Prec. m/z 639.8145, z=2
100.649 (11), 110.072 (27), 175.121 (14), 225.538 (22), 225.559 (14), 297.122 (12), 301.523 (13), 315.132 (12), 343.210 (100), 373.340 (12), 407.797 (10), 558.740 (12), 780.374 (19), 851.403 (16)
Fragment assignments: 175.121 [y1 +R], 343.210 [y3 +PA], 780.374 [y7], 851.403 [y8 +A], 315.132 [b3 +QAD], 297.122 [b3-H2O], 110.072 [immonium H]
Plausible peptides:
- QADLAHNADPAR: 0.90
Modifications: none | Monoisotopic mass: 1277.6113 Da | Error: +2.5 ppm | Intensity explained: 68% | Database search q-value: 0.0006 | Source protein: HD domain-containing protein (OGH68_11955, A0ABY6I558) | Position in protein: 112-123

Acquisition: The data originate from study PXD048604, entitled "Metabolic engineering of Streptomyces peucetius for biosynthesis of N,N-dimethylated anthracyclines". Sample: Streptomyces peucetius subsp. caesius. Proteolytic enzyme: trypsin. How were the spectra acquired? On Q Exactive HF, using HCD.